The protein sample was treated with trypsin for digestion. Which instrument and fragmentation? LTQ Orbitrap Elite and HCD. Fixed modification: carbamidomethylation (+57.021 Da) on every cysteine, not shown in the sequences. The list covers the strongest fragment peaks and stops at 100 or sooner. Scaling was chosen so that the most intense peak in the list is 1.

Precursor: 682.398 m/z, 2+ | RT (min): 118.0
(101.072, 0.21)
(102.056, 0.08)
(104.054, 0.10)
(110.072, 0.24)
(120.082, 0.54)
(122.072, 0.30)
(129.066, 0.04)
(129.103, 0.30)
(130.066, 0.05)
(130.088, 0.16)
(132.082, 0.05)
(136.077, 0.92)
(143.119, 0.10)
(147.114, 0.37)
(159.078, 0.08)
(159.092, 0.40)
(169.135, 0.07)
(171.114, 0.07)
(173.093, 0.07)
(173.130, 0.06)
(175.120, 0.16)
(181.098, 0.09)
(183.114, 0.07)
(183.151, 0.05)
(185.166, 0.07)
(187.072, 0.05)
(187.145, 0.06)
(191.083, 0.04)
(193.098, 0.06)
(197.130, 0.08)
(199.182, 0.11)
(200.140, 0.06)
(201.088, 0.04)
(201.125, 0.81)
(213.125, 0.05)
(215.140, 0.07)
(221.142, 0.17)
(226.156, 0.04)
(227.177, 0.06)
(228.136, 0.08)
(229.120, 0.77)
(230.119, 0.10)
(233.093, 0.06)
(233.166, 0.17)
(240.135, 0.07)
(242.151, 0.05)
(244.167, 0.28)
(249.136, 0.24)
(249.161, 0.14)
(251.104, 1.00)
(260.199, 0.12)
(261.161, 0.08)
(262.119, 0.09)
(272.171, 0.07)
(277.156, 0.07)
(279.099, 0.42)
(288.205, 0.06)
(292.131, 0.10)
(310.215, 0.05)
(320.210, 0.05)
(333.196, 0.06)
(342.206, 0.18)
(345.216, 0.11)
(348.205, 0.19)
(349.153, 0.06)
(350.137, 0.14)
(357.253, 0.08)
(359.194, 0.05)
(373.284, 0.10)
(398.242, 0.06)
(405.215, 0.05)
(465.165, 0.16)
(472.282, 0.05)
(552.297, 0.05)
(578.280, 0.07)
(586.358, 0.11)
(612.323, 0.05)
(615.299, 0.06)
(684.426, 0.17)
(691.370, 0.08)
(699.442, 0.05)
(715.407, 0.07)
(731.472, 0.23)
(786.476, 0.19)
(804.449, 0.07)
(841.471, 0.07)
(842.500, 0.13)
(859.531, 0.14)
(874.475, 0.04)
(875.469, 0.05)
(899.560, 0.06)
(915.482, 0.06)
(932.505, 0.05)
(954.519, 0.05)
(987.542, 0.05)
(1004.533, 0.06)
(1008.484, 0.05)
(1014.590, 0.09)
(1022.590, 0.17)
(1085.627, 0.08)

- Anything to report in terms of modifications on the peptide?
  None.

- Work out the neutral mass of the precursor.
  1362.781 Da. Working: subtract the proton mass 1.00728 from the m/z, then multiply by 2.

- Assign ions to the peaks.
  y(1) 147.114
y(2) 260.199
y(3) 373.284
y(7) 731.472
y(8) 859.531
y(9) 1022.590
b(2) 229.120
b(3) 342.206
y(1)-H2O 129.103
y(1)-NH3 130.088
y(8)-NH3 842.500
a(2) 201.125
int(YQG) 349.153
int(GSTI) 359.194
int(LYQ) 405.215
immonium Q 101.072
immonium Y 136.077

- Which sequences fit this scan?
  DLLYQGSTILLK
Confidence: near certain
Further peaks fit a co-eluting peptide: DYADISIAVATPK/2 at m/z 682.37, with y(2) 244.167, b(2) 279.099, y(3) 345.216, b(3) 350.137, b(4) 465.165, y(6) 586.358, y(7) 699.442, y(8) 786.476, y(9) 899.560, y(10) 1014.590, y(11) 1085.627